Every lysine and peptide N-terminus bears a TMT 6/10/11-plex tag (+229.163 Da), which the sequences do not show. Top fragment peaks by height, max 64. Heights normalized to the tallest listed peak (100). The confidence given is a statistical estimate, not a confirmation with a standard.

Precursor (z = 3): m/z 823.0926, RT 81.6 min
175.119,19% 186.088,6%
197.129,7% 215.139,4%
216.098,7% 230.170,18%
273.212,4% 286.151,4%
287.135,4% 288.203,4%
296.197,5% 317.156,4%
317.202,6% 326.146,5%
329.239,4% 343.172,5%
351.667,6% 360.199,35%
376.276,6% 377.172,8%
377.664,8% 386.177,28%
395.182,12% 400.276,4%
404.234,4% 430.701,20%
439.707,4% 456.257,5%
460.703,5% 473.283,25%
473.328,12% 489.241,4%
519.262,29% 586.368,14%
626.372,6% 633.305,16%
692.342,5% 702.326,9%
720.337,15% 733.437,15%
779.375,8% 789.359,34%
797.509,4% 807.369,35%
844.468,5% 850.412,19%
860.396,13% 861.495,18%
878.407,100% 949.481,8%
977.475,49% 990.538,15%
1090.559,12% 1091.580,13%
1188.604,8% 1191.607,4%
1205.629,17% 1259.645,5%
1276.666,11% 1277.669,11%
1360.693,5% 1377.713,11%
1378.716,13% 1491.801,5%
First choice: SSDNSSAVLTANTEQFIIGQR
Est. probability: 99%
Mods: only the fixed ones
Protein match: RE02410p (CLIP-190-RC, E6PBX3)
Position in protein: 70-90
Taxon: Drosophila melanogaster
Observed mass: 2466.256 Da
Fragment assignments: y1 at 175.119 | int AN at 186.088 | int LT-H2O at 197.129 | int LT at 215.139 | int NT at 216.098 | whole tag at 230.170 | y2-NH3 at 286.151 | int TAN at 287.135 | b1 at 317.202 | y3-NH3 at 343.172 | y3 at 360.199 | b2 at 404.234 | y4-NH3 at 456.257 | y4 at 473.283 | b3 at 519.262 | y5 at 586.368 | b4 at 633.305 | a5 at 692.342 | b5-H2O at 702.326 | b5 at 720.337 | y6 at 733.437 | a6 at 779.375 | b6-H2O at 789.359 | b6 at 807.369 | y7-NH3 at 844.468 | a7 at 850.412 | b7-H2O at 860.396 | y7 at 861.495 | b7 at 878.407 | a8 at 949.481 | b8 at 977.475 | y8 at 990.538 | b9 at 1090.559 | y9 at 1091.580 | y10-NH3 at 1188.604 | b10 at 1191.607 | y10 at 1205.629 | y11-NH3 at 1259.645 | y11 at 1276.666 | y11 13C at 1277.669 | y12-NH3 at 1360.693 | y12 at 1377.713 | y12 13C at 1378.716

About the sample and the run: This sample is of Drosophila melanogaster origin. Conditions of this sample: run type: fraction series; strain: w1118; material: thorax (skeletal muscle), male; mixed conditions: age 1 week and 8 weeks; fraction: 15. Protease for the digest: trypsin. The mass spectrometer used was Orbitrap Fusion, with HCD as the fragmentation method.